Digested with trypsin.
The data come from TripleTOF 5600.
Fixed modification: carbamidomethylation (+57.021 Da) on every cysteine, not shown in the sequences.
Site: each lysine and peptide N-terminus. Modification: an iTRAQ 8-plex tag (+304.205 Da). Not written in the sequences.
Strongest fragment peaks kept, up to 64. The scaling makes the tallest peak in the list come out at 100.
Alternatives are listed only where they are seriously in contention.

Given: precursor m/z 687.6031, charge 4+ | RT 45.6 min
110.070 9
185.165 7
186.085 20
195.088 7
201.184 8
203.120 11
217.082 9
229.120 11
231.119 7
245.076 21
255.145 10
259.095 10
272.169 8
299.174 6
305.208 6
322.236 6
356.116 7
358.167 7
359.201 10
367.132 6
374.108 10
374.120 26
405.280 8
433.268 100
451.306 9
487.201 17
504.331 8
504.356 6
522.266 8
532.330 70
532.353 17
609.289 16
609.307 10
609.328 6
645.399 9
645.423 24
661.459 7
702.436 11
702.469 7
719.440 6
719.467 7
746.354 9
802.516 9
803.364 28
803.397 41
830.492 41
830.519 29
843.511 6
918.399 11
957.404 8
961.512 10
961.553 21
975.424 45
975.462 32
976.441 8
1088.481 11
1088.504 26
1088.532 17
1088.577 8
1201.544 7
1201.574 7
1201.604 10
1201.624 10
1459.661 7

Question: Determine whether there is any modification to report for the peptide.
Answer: No, nothing to report.

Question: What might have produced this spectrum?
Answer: QVLGQMVIDEELLGDGHSYSPR
Estimated confidence: 99%
Lower-ranked matches: n/a

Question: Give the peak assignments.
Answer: 272.169 -> y2+; 359.201 -> y3+; 522.266 -> y4+; 609.307 -> y5+; 746.354 -> y6+; 803.364 -> y7+; 918.399 -> y8+; 975.424 -> y9+; 1088.504 -> y10+; 1201.604 -> y11+; 1459.661 -> y13+; 433.268 -> b1+; 532.330 -> b2+; 645.423 -> b3+; 702.436 -> b4+; 830.492 -> b5+; 961.553 -> b6+; 255.145 -> y2-NH3+; 957.404 -> y9-H2O+; 405.280 -> a1+; 186.085 -> internal GQ; 195.088 -> internal GH; 217.082 -> internal DE-CO; 245.076 -> internal DE; 367.132 -> internal GDGH; 374.120 -> internal DEE; 487.201 -> internal IDEE; 110.070 -> imm H; 305.208 -> tag ion